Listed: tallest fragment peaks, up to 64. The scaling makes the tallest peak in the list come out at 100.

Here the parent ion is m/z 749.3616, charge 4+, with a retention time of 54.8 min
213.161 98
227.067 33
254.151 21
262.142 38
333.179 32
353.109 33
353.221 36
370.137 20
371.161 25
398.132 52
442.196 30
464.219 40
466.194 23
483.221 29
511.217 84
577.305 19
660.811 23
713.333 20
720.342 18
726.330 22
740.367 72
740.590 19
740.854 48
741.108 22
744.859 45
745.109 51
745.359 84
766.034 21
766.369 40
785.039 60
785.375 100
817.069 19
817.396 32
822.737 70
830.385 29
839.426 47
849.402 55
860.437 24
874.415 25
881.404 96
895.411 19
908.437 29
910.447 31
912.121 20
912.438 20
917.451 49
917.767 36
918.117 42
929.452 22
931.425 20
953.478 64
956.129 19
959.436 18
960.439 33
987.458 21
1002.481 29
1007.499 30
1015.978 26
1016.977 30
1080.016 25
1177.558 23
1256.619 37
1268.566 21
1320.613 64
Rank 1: EDGNILGHK(+57.02)LEYNYNSHNVYIMADK
Confidence in the match: 0.35
Not ruled out: EDGNILGHKLEYNYNSH(+57.02)NVYIMADK [0.20]; EDGNILGHKLE(+57.02)YNYNSHNVYIMADK [0.10]; EDGNILGH(+57.02)KLEYNYNSHNVYIMADK [0.10]
Positional isomers that this scan does not fully resolve.
Neutral mass: 2993.417 Da
Peak labels, assuming the first: {"b2-18": 227.07, "y2": 262.14, "y3": 333.18, "b4-18": 398.13, "y4": 464.22, "b5-18": 511.22, "y5": 577.31, "y17(3+)": 720.34, "y6": 740.37, "precursor-18(4+)": 744.86, "precursor-17(4+)": 745.11, "precursor-17(4+)+i": 745.36, "y18(3+)": 766.03, "y18(3+)+i": 766.37, "y19(3+)": 785.04, "y19(3+)+i": 785.38, "y20(3+)": 822.74, "y7": 839.43, "y21(3+)": 860.44, "y23(3+)": 917.45, "y8": 953.48, "y16(2+)": 987.46, "y17(2+)": 1080.02, "y10": 1177.56}

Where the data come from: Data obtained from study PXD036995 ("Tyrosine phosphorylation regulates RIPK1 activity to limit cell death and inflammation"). This one is from Homo sapiens. Sample details: strain: HEK293T; material: cells; genotype: overexpression of Flag-tagged human RIPK1; treatment: anti-Flag pull-down of Flag-RIPK1; extract: anti-Flag immunoprecipitate, in-gel tryptic digest. Digestion was done with trypsin. For these measurements the instrument was Orbitrap Fusion and fragmentation was done by HCD.